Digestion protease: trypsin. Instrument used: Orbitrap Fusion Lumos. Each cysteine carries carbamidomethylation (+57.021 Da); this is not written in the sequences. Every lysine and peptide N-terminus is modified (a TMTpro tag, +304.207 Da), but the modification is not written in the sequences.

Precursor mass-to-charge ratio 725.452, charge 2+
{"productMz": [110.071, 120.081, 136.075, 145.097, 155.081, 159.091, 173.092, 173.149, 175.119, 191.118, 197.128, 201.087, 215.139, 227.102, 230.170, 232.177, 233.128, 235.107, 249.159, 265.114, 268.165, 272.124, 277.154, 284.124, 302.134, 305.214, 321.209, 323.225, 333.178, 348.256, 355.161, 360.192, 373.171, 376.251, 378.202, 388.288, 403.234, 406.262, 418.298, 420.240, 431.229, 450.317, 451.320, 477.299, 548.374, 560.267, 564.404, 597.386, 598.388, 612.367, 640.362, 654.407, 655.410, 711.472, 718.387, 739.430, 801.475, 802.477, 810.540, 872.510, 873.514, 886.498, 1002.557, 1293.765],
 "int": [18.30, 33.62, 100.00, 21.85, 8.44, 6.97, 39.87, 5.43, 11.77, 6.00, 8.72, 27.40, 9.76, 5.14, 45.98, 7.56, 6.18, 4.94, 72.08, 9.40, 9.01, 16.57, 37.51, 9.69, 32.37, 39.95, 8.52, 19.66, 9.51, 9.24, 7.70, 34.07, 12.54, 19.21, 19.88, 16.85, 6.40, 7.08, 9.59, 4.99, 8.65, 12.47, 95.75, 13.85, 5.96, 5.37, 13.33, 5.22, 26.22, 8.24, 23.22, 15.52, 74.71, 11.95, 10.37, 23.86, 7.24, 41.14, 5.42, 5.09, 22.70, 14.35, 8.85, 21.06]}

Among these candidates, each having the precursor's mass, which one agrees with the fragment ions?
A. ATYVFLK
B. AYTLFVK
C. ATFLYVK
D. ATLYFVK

Candidate A: ATYVFLK. The number of matched b and y ions is 9 for A, 4 for B, 3 for C and 3 for D.

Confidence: near certain, 99%
What each peak is:
136.08 → imm Y
451.32 → y1
305.21 → whole tag
120.08 → imm F
739.43 → b4
640.36 → b3
376.25 → b1
886.50 → b5
477.30 → b2
564.40 → y2
711.47 → y3
348.26 → a1
612.37 → a3
810.54 → y4